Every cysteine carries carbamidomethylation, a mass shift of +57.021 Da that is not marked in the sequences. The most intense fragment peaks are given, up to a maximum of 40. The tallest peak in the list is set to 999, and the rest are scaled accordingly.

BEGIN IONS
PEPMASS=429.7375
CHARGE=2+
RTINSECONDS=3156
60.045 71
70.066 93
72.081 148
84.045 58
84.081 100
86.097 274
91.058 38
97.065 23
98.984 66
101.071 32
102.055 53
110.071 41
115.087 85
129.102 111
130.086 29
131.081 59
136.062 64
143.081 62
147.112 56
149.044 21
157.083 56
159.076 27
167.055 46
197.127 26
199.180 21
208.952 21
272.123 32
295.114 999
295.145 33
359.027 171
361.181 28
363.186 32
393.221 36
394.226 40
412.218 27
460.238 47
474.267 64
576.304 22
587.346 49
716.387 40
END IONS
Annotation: 84.045 immonium E-H2O, 86.097 immonium L/I, 102.055 immonium E, 115.087 a2, 143.081 b2, 272.123 b3, 361.181 y3, 394.226 y7²⁺, 474.267 y4, 587.346 y5, 716.387 y6
Proposed peptide: AAEILEGR, high, 99%
Modifications: none | Precursor error: -0.3 ppm | Bond coverage: 5 of 7 | Protein match: Transmembrane protein 171 (TMEM171, F6Q415) | Location: 26-33 | Measured neutral mass: 857.460 Da

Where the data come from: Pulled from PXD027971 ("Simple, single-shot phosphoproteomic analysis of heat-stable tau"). Organisms in this study: Macaca mulatta and Rattus norvegicus. Sample details: material: dorsolateral prefrontal cortex; time: 7 years of age; age group: young; extract: heat-stable fraction, total lysate (unenriched). Proteins were proteolysed with trypsin. The experiment used Q Exactive as its mass spectrometer.